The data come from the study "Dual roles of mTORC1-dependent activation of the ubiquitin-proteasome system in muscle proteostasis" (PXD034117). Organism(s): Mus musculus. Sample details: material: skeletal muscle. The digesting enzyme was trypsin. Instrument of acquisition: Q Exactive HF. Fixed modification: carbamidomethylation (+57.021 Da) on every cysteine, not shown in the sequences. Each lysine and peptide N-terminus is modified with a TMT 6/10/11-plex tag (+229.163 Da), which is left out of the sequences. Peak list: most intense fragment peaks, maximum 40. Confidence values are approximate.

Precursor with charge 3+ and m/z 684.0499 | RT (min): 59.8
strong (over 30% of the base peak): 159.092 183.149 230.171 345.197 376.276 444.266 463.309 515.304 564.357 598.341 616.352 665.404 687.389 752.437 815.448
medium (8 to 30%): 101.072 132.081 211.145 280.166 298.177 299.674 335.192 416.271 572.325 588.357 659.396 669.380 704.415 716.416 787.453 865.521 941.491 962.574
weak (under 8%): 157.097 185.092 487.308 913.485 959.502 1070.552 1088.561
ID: DVATAQWSPLSTTSK
Probability: 99%
Modifications: only the fixed ones
Calculated mass: 2049.1148 Da
Explained intensity: 90%
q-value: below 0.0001
Precursor neutral mass: 2049.128 Da
Stretches of unproven order: W7-S8
Assignments:
imm Q 101.072
internal SP-CO 157.097
imm W 159.092
internal PL-CO 183.149
internal SP 185.092
internal PL 211.145
intact tag 230.171
internal SPL-H2O 280.166
internal SPL 298.177
b1 345.197
y1 376.276
a2 416.271
b2 444.266
y2 463.309
a3 487.308
b3 515.304
y3 564.357
a4 588.357
b4-H2O 598.341
b4 616.352
a5 659.396
y4 665.404
b5-H2O 669.380
b5 687.389
y5 752.437
a6 787.453
b6 815.448
y6 865.521
y7 962.574
b8-H2O 1070.552
b8 1088.561